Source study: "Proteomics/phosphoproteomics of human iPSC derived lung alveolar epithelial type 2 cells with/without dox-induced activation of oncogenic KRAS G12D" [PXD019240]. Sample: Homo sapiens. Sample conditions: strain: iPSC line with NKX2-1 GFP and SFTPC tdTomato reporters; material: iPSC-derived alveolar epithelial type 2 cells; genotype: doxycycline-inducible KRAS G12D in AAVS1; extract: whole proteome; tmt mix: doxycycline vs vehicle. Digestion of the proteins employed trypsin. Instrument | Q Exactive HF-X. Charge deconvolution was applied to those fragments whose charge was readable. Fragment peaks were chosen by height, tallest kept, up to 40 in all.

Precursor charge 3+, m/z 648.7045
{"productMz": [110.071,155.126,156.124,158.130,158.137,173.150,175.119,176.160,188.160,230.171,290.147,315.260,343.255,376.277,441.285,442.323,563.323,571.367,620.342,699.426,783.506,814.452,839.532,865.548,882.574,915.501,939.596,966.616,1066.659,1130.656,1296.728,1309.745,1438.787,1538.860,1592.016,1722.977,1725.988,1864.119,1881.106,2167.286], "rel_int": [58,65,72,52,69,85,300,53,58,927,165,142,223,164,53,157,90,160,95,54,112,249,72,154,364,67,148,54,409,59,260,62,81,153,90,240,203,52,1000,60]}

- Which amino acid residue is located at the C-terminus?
  That is arginine (R).

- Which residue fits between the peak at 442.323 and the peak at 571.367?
  The match is glutamate (E): gap 129.044, residue mass 129.043.

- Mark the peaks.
  175.12 y1 +R; 882.57 y6; 1130.66 y8 +TM[Oxidation]; 343.26 b1 +[TMT6plex]-I; 442.32 b2 +V; 571.37 b3 +E; 699.43 b4 +Q; 814.45 b5 +D; 915.50 b6 +T; 865.55 y6-NH3; 1066.66 y8-CH4SO; 1309.75 y10-CH4SO; 1438.79 y11-CH4SO; 315.26 a1; 230.17 intact tag

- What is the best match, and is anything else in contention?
  [TMT6plex]-IVEQDTM[Oxidation]PPK[TMT6plex]GVR
How sure: near certain, 99%